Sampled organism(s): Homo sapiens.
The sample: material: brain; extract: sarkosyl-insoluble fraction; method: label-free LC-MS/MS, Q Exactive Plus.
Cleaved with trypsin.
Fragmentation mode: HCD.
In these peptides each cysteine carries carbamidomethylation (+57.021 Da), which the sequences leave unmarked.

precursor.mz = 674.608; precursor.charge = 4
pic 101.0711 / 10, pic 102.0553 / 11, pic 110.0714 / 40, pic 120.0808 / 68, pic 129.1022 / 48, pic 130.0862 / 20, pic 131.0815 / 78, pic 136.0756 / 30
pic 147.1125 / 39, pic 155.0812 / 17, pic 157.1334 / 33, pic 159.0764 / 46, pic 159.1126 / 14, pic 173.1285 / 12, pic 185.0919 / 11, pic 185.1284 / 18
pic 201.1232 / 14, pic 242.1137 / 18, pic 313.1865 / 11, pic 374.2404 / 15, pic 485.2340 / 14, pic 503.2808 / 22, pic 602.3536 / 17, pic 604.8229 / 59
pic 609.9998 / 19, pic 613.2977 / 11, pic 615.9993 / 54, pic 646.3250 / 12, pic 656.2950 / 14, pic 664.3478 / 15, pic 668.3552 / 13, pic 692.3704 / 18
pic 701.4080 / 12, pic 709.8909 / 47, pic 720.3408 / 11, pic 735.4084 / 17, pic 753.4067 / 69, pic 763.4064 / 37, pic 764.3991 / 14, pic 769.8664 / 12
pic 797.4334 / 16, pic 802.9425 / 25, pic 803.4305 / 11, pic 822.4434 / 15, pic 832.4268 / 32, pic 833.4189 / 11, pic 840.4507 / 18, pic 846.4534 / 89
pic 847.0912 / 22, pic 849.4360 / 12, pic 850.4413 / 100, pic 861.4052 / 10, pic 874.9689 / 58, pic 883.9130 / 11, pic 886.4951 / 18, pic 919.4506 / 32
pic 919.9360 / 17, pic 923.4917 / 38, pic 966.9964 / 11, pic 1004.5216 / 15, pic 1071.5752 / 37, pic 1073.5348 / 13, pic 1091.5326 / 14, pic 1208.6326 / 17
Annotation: 101.0711 immonium Q; 102.0553 immonium E; 110.0714 immonium H; 120.0808 immonium F; 129.1022 y1-H2O; 130.0862 y1-NH3; 131.0815 a2; 147.1125 y1; 155.0812 internal PG; 159.0764 b2; 173.1285 internal TV-CO; 185.0919 internal SP; 201.1232 internal TV; 242.1137 internal SPG; 374.2404 y3; 503.2808 y4; 602.3536 y5; 604.8229 y11^2+; 615.9993 y18^3+; 646.3250 b6-H2O; 664.3478 b6; 701.4080 y6; 709.8909 y13^2+; 753.4067 y14^2+; 763.4064 b7; 797.4334 y23^3+; 802.9425 y15^2+; 822.4434 a8; 832.4268 b8-H2O; 833.4189 b8-NH3; 846.4534 y16^2+; 850.4413 b8; 874.9689 y17^2+; 886.4951 y8; 923.4917 y18^2+; 966.9964 y19^2+; 1004.5216 b10; 1071.5752 y10; 1073.5348 b11-H2O; 1091.5326 b11; 1208.6326 y11
Candidates, best first:
  SAFTRTVSPGSVSPIHGQGQVVENLK (confidence 99%)
Mods: none; Theoretical neutral mass: 2694.4089 Da; Explained intensity: 77%; Protein match: Intersectin-2 (ITSN2, Q9NZM3); Location: 877-902; Protein's organism: Homo sapiens; Residues whose order the peaks leave open: S1-A2, T4-T6, P14-I15, G17-Q18, G19-Q20, N24-L25